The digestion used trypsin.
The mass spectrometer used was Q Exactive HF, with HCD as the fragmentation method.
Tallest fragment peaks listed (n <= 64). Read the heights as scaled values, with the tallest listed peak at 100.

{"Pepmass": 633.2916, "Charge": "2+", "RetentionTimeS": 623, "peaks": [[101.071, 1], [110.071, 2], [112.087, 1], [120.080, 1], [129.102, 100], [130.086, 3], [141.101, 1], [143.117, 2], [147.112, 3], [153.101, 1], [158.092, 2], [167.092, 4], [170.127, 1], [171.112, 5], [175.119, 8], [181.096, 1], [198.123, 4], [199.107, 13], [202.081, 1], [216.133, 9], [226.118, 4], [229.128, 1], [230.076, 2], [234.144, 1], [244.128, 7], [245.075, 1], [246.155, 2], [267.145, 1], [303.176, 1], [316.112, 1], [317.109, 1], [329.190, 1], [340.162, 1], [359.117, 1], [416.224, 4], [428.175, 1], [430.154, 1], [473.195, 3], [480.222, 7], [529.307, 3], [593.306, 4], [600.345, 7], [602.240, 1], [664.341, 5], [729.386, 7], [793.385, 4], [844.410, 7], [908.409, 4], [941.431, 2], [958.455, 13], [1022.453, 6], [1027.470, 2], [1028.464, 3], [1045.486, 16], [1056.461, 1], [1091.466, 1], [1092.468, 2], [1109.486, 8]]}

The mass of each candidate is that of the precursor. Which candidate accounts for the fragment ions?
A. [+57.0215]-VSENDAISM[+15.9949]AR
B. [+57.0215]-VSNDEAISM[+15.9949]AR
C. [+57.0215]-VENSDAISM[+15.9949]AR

Best fit: B
Matched b and y ions by option: 10 for A, 13 for B and 8 for C.

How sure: 0.90
Fragment assignments:
| m/z | ion |
|---|---|
| 129.102 | a(1) |
| 1045.486 | y(10)-CH4SO |
| 958.455 | y(9)-CH4SO |
| 216.133 | a(2) |
| 1109.486 | y(10) |
| 175.119 | y(1) |
| 244.128 | b(2) |
| 480.222 | y(4) |
| 600.345 | y(6)-CH4SO |
| 729.386 | y(7)-CH4SO |
| 844.410 | y(8)-CH4SO |
| 1022.453 | y(9) |
| 664.341 | y(6) |
| 593.306 | y(5) |
| 416.224 | y(4)-CH4SO |
| 226.118 | b(2)-H2O |
| 793.385 | y(7) |
| 908.409 | y(8) |
| 529.307 | y(5)-CH4SO |
| 473.195 | b(4) |
| 158.092 | y(1)-NH3 |
| 1027.470 | b(10)-CH4SO |
| 246.155 | y(2) |
| 230.076 | int(ND) |
| 1092.468 | y(10)-NH3 |
| 202.081 | int(SN) |
| 602.240 | b(5) |
| 430.154 | int(NDEA) |
| 316.112 | int(DEA) |
| 340.162 | b(3)-H2O |
| 359.117 | int(NDE) |
| 245.075 | int(DE) |
| 229.128 | y(2)-NH3 |
| 329.190 | y(3)-CH4SO |
| 1091.466 | b(10) |
| 317.109 | int(SND) |
| 112.087 | immonium R-NH3 |